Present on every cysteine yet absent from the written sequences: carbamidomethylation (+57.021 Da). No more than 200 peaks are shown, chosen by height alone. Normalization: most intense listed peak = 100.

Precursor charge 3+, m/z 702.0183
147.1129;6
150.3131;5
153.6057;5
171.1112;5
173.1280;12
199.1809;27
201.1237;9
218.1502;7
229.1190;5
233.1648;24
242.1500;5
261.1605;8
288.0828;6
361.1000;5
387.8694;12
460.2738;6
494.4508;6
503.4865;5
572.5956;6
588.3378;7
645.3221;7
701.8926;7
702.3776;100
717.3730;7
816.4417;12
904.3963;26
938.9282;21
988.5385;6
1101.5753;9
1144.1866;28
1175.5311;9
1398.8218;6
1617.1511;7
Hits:
* RSEVSESEVDGLVEQELAK	99%
PTMs: none
Chemical formula: C87H146N24O36
Calculated mass: 2103.0332 Da
Mass error: -0.0 ppm
Share of listed intensity explained: 24%
Cleavages seen: 9 of 18
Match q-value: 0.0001
From protein: Expressed protein (TRIADDRAFT_64012, B3RZH5)
Residues: 8-26
Precursor neutral mass: 2103.033 Da
Order not fixed by the main ion series: R1-E8, D10-G11, E16-L17
Interpreted peaks: 147.1129: y1, 201.1237: y2-NH3, 218.1502: y2, 460.2738: y4, 588.3378: y5, 717.3730: y6, 816.4417: y7, 904.3963: b8, 1101.5753: y10, 1175.5311: b11

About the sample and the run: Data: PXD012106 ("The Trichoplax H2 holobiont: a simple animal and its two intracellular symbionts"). Sample from Trichoplax sp. H2. Recorded for this sample: material: whole animals. Proteins were subjected to digestion with trypsin. Recorded with HCD fragmentation (instrument: Q Exactive).